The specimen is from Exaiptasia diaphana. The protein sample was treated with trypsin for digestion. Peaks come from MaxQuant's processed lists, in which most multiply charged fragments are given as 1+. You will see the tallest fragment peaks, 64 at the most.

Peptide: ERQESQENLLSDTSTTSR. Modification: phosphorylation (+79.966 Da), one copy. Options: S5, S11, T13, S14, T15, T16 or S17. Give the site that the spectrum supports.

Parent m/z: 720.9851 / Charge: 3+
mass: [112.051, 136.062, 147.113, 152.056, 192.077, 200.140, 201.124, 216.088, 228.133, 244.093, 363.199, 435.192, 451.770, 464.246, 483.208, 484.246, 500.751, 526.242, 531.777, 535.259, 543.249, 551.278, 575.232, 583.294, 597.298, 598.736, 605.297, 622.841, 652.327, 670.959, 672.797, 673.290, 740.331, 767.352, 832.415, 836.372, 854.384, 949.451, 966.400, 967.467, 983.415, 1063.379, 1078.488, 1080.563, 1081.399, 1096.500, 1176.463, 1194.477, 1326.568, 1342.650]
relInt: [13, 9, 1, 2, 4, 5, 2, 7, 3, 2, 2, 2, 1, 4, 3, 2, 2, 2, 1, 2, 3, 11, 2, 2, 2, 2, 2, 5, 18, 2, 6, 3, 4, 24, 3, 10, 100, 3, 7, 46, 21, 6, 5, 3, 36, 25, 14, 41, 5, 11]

S5 bears the modification, and the peptide is ERQES[Phospho]QENLLSDTSTTSR. The signal assigned to y8+ at 854.384, b8+ at 1081.399 and b9+ at 1194.477 is compatible with S5 and not with S11. The ion evidence from y8+ at 854.384, b8+ at 1081.399 and b9+ at 1194.477 matches a modified S5 and not a modification on T13. It is S5, and not S14, that fits y8+ at 854.384, b8+ at 1081.399 and b9+ at 1194.477.

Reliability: secure
Annotation:
int. NL-CO	200.140
int. LS	201.124
int. NL	228.133
int. EN	244.093
y3+	363.199
b7-H3PO4++	435.192
y4+	464.246
y10-H2O++	531.777
b4+	543.249
y5+	551.278
b10-H3PO4++	605.297
y6+	652.327
b6-H3PO4+	740.331
y7+	767.352
y8-H2O+	836.372
y8+	854.384
y9-H2O+	949.451
y9+	967.467
b8-H3PO4+	983.415
b8-H2O+	1063.379
y10+	1080.563
b8+	1081.399
b9-H3PO4+	1096.500
b9-H2O+	1176.463
b9+	1194.477